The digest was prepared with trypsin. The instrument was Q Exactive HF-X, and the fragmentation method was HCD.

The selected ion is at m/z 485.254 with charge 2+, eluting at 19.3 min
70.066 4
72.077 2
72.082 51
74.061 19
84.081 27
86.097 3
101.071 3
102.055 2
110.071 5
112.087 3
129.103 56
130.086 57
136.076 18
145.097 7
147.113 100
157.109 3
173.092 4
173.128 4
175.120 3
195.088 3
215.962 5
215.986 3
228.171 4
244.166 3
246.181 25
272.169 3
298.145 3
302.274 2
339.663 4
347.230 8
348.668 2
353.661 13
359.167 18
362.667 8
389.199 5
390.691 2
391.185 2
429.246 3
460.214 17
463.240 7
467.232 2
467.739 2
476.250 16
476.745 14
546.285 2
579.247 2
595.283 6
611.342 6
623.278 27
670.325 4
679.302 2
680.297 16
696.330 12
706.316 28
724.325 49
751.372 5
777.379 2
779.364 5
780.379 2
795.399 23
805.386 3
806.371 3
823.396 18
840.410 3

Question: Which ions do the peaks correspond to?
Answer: 147.113 = y(1) +K, 246.181 = y(2) +V, 347.230 = y(3) +T, 611.342 = y(5) +TY, 359.167 = b(3) +RSD, 460.214 = b(4) +T, 623.278 = b(5) +Y, 724.325 = b(6) +T, 362.667 = b(6)++, 823.396 = b(7) +V, 129.103 = y(1)-H2O, 130.086 = y(1)-NH3, 228.171 = y(2)-H2O, 706.316 = b(6)-H2O, 353.661 = b(6)-H2O++, 805.386 = b(7)-H2O, 806.371 = b(7)-NH3, 595.283 = a(5), 696.330 = a(6), 795.399 = a(7), 476.250 = precursor-H2O++, 476.745 = precursor-NH3++, 72.082 = imm V, 74.061 = imm T, 84.081 = imm K-NH3, 112.087 = imm R-NH3, 136.076 = imm Y

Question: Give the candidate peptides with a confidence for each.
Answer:
- RSDTYTVK	confident

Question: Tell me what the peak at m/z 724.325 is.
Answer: Peak at m/z 724.325, assigned b(6): the first 6 residues (RSDTYT), charge 1+.